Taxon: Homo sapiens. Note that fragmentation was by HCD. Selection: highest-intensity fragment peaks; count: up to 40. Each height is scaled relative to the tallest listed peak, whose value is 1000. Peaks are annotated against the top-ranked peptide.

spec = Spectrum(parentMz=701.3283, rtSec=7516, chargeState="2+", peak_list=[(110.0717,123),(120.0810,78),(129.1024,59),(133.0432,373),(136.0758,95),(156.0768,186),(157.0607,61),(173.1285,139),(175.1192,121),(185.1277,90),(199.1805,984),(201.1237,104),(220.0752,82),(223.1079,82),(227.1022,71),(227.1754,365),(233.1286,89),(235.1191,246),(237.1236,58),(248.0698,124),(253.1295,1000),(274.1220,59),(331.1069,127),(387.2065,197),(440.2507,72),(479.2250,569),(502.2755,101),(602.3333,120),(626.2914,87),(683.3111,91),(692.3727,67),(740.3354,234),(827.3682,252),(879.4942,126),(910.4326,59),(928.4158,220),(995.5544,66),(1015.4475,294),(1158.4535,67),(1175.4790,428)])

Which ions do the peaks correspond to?
y1 156.08, y2 253.13, y4 479.23, y5 626.29, y6 683.31, y7 740.34, y8 827.37, y9 928.42, y10 1015.45, y11 1175.48, b2 227.18, b3 387.21, y2-H2O 235.12, a2 199.18, int(C[Carbamidomethyl]S-CO) 220.08, int(PE) 227.10, int(C[Carbamidomethyl]S) 248.07, int(IC[Carbamidomethyl]) 274.12, imm(H) 110.07, imm(F) 120.08, imm(C(cam)) 133.04

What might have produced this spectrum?
IIC[Carbamidomethyl]STSGGFPEPH
Posterior probability: 99%
Other candidates: none